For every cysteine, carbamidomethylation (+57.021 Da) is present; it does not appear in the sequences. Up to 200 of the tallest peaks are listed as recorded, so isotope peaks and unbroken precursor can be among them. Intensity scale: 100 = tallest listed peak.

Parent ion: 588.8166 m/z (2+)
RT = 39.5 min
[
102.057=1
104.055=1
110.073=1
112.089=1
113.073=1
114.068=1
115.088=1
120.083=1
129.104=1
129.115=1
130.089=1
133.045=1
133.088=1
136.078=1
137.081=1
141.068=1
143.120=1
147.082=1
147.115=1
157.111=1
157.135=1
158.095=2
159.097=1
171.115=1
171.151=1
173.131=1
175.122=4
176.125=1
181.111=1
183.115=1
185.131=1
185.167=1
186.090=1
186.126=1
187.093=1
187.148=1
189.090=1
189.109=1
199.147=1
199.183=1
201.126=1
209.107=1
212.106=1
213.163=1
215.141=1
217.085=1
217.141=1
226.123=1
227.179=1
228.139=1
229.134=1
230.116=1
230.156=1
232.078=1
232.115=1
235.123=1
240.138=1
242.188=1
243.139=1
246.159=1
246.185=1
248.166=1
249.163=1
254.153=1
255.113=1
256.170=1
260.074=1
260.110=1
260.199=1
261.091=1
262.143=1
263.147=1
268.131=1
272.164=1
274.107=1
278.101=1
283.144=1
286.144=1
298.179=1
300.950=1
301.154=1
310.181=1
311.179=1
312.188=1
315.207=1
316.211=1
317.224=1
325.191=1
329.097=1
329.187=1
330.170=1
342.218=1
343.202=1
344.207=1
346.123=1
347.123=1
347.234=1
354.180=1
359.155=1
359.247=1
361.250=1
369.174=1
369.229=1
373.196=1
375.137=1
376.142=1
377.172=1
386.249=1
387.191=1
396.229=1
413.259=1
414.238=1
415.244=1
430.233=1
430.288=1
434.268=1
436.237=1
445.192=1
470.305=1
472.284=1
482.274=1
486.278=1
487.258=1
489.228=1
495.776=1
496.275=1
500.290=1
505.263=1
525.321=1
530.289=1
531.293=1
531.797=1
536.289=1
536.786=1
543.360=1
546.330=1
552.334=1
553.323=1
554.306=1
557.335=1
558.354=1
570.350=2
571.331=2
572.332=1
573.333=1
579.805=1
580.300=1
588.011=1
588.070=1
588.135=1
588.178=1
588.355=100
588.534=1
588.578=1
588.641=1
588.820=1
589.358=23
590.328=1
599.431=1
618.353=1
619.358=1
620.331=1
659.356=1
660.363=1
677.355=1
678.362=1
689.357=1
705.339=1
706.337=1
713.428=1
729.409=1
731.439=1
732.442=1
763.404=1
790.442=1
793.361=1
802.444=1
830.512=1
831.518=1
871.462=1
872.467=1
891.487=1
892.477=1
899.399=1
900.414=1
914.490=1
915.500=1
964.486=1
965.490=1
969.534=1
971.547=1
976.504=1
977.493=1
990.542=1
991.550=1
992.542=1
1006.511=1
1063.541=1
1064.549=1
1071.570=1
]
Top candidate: LGDTLGDASTKV
Conf.: 85%
Next best: none
Precursor mass error: +13.0 ppm; Matched intensity: 3%; Bonds covered: 9 of 11; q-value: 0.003
Identified fragments:
677.36 → y7
588.82 → precursor²⁺
171.12 → b2
1063.54 → y11
286.14 → b3
790.44 → y8
387.19 → b4
143.12 → a2
246.19 → y2
891.49 → y9
1006.51 → y10
678.36 → y7+i
1064.55 → y11+i
434.27 → y4
347.23 → y3
620.33 → y6
268.13 → b3-H2O

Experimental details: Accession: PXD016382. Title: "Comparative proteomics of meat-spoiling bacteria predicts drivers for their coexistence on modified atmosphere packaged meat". Conditions of this sample: material: bacterial cells; medium: meat simulation medium; time: exponential growth phase. Protease for the digest: trypsin. Precursors were fragmented using HCD; instrument: Q Exactive HF-X.